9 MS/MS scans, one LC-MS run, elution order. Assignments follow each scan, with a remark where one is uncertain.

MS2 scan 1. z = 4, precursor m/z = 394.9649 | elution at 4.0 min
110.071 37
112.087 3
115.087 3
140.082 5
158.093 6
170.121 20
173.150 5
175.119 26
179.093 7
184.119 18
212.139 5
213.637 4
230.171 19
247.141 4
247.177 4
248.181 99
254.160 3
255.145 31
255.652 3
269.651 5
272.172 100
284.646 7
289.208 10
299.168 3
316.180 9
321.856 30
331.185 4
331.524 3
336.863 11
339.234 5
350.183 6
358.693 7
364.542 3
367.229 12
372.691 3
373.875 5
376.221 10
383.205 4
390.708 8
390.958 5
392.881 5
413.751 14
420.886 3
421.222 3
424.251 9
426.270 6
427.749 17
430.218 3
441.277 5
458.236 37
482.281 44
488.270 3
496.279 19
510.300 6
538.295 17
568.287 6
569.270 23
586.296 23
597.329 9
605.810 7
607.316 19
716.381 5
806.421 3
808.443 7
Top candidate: unidentified
Precursor neutral mass: 1575.830 Da

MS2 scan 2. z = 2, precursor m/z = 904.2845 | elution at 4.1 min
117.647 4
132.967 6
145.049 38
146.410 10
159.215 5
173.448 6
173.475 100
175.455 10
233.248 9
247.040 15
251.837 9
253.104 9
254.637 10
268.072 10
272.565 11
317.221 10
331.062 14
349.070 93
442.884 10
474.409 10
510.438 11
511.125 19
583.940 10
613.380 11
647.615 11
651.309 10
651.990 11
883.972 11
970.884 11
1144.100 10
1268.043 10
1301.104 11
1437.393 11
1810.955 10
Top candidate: unknown
Precursor neutral mass: 1806.554 Da

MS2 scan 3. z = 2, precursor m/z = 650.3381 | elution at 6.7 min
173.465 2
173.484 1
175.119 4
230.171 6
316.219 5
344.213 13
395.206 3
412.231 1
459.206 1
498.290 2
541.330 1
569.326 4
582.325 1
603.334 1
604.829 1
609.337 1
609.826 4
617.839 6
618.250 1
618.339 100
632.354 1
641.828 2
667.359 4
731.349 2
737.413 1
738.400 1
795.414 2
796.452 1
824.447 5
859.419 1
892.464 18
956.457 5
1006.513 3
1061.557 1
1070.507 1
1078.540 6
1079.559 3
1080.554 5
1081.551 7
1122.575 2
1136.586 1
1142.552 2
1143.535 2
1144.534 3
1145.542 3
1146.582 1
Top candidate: (tmt)-NPGAPASPGM(ox)R (95%)
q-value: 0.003 | Precursor neutral mass: 1298.662 Da | Order not shown by the fragments: P5-A6, P8-M10
Marked peaks: y1 at 175.119, intact tag at 230.171, a1 at 316.219, b1 at 344.213, y4-CH4SO at 412.231, y4-NH3 at 459.206, b3 at 498.290, a4 at 541.330, b4 at 569.326, precursor-CH4SO^2 at 618.339, precursor-NH3^2 at 641.828, y7 at 731.349, b6 at 737.413, y9-CH4SO at 795.414, a7 at 796.452, b7 at 824.447, y9 at 859.419, y10-CH4SO at 892.464, y10 at 956.457, b10-CH4SO at 1061.557

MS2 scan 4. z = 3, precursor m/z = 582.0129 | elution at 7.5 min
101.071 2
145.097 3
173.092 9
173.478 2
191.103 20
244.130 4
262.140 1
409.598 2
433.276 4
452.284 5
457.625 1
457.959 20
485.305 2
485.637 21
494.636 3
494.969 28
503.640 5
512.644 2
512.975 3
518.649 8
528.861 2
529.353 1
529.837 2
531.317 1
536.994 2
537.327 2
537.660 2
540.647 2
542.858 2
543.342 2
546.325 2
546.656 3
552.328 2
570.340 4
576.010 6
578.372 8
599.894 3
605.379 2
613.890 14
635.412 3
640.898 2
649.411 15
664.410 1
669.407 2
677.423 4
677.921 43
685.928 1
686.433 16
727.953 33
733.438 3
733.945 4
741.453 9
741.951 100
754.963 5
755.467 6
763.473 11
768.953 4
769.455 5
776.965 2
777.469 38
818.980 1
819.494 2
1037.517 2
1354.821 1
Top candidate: (tmt)-RK(tmt)QNVAAAGQATA (95%)
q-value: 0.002 | Precursor neutral mass: 1743.017 Da | Order not shown by the fragments: R1-V5, T12-A13
Marked peaks: immonium Q at 101.071, y2-H2O at 173.092, y2 at 191.103, y3-H2O at 244.130, y3 at 262.140, b5^2 at 542.858, precursor-H2O^3 at 576.010, b6^2 at 578.372, b7-NH3^2 at 605.379, b7^2 at 613.890, b8-NH3^2 at 640.898, b8^2 at 649.411, b9-NH3^2 at 669.407, b9^2 at 677.921, b10-NH3^2 at 733.438, b10-NH3^2 iso1 at 733.945, b10^2 at 741.951, b11-NH3^2 at 768.953, b11-NH3^2 iso1 at 769.455, b11^2 at 777.469

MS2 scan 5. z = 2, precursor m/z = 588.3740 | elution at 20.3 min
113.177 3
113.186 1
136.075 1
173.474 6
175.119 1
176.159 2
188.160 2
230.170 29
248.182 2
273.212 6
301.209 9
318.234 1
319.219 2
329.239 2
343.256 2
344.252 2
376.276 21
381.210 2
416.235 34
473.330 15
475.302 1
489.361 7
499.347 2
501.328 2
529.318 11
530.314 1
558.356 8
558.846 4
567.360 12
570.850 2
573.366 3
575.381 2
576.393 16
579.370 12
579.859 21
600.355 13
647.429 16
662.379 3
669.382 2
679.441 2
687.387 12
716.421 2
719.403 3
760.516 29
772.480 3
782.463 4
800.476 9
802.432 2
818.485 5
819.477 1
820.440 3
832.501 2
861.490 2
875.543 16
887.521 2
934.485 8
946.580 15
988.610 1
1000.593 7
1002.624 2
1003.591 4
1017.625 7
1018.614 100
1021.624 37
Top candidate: (tmt)-ADLASLK(tmt) (90%)
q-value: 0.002 | Precursor neutral mass: 1174.733 Da | Order not shown by the fragments: none
Marked peaks: intact tag at 230.170, a1 at 273.212, b1 at 301.209, y1 at 376.276, b2 at 416.235, y2 at 489.361, a3 at 501.328, b3 at 529.318, y3 at 576.393, precursor-H2O^2 at 579.370, precursor-NH3^2 at 579.859, b4 at 600.355, y4 at 647.429, b5-H2O at 669.382, b5 at 687.387, y5 at 760.516, a6 at 772.480, b6-H2O at 782.463, b6 at 800.476, y6 at 875.543

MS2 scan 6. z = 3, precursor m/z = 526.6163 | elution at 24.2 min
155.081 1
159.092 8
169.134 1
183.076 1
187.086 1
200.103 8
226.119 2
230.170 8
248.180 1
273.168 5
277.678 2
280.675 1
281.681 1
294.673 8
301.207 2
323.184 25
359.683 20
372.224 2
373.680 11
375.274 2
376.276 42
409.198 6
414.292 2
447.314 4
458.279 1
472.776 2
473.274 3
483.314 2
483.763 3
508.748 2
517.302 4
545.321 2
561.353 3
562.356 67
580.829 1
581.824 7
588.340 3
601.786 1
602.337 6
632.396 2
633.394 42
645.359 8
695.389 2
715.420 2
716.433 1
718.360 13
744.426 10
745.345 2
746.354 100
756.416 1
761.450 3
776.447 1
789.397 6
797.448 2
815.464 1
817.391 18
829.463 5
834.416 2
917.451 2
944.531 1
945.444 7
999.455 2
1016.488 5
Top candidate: (tmt)-C(cam)VAC(cam)PQAWK(tmt) (55%)
Precursor neutral mass: 1576.827 Da
Marked peaks: immonium W at 159.092, QA internal at 200.103, PQ internal at 226.119, intact tag at 230.170, y2-NH3^2 at 273.168, y2^2 at 281.681, y1 at 376.276, y2 at 562.356, y3 at 633.394, y4-NH3 at 744.426, y4 at 761.450, a5 at 789.397, b5 at 817.391, a6 at 917.451, b6 at 945.444, b7-NH3 at 999.455, b7 at 1016.488

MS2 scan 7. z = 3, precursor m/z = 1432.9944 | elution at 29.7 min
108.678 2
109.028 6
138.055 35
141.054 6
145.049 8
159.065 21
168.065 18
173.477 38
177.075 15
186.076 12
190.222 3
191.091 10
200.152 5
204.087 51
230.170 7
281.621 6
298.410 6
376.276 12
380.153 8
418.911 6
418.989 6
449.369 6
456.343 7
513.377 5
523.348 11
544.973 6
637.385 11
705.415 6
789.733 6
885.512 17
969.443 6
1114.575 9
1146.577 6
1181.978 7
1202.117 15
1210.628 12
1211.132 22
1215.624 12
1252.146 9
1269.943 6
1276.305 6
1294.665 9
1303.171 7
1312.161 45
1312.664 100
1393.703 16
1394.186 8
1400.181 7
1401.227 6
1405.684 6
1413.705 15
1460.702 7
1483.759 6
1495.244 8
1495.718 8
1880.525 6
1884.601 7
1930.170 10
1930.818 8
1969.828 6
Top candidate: unidentified
Precursor neutral mass: 4295.961 Da

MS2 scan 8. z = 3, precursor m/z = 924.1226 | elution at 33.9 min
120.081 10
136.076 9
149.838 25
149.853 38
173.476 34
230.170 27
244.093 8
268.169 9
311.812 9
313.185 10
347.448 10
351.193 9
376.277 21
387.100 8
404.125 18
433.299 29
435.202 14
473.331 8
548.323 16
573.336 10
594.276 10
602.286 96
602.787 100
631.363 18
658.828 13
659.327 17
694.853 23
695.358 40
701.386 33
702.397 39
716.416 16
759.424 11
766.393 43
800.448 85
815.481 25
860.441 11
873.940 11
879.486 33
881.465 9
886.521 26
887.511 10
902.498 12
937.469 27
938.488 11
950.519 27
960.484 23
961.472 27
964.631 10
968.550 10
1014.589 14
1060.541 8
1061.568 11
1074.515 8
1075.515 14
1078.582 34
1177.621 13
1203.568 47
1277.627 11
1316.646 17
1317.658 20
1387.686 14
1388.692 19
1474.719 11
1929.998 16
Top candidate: no reliable match
Precursor neutral mass: 2769.346 Da

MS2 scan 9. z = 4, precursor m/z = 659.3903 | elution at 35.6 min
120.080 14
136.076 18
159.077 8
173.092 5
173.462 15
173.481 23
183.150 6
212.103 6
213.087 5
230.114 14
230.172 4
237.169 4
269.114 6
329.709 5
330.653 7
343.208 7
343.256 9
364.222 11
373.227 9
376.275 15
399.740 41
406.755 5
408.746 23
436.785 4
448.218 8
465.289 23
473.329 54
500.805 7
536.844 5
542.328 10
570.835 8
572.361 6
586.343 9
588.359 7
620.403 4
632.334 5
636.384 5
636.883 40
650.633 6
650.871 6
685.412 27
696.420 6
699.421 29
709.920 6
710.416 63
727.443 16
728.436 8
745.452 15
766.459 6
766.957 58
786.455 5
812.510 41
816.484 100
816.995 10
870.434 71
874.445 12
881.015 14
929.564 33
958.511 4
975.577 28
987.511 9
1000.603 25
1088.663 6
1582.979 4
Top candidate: no confident match
Precursor neutral mass: 2633.532 Da

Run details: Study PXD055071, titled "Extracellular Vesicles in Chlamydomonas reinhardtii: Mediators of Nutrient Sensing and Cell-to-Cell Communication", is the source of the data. The origin of the sample is Chlamydomonas reinhardtii. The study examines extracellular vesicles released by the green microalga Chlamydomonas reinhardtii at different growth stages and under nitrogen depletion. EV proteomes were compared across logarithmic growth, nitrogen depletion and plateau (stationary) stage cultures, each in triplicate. Conditions of this sample: material: extracellular vesicles from culture medium. Proteins were digested with trypsin. Precursors were fragmented using HCD; instrument: Orbitrap Fusion.